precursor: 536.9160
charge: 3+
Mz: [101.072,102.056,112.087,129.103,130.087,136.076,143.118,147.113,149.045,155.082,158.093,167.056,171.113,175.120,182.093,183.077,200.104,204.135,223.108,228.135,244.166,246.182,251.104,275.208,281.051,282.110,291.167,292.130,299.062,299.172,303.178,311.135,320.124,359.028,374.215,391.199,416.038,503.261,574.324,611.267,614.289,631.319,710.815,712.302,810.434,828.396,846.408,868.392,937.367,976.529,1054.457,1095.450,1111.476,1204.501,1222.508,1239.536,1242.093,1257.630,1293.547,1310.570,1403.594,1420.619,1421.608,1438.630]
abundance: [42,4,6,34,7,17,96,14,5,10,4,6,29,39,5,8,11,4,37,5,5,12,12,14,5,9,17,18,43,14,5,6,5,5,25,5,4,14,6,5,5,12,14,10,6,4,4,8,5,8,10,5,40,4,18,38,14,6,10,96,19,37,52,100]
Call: AVQAQGGESQQEAQR with a sodium ion in place of a proton (+21.982 Da); the site is not settled - 0.90
Protein: Nuclear mitotic apparatus protein 1 (NUMA1, Q14980); Precursor neutral mass: 1607.726 Da
Peak labels:
| m/z | ion |
|---|---|
| 101.072 | imm. Q |
| 102.056 | imm. E |
| 112.087 | imm. R-NH3 |
| 143.118 | a2 |
| 158.093 | y1-NH3 |
| 171.113 | b2 |
| 175.120 | y1 |
| 200.104 | internal QA |
| 228.135 | internal VQ |
| 299.172 | b3 |
| 303.178 | y2 |
| 374.215 | y3 |
| 503.261 | y4 |
| 611.267 | y11-H2O^2 |
| 614.289 | y5-NH3 |
| 631.319 | y5 |
| 710.815 | y13-H2O^2 |
| 828.396 | y7-H2O |
| 846.408 | y7 |
| 1054.457 | y9 |
| 1111.476 | y10 |
| 1222.508 | y11-NH3 |
| 1239.536 | y11 |
| 1293.547 | y12-NH3 |
| 1310.570 | y12 |
| 1420.619 | y13-H2O |
| 1421.608 | y13-NH3 |
| 1438.630 | y13 |

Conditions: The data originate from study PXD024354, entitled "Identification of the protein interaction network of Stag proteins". This sample is of Homo sapiens origin. The sample: strain: HCT116 RAD21-mAID-mClover OsTIR1; material: chromatin-bound protein immunoprecipitate. The digest was prepared with trypsin. The instrument in this experiment was Q Exactive. Note that fragments of known charge are reported as if singly charged.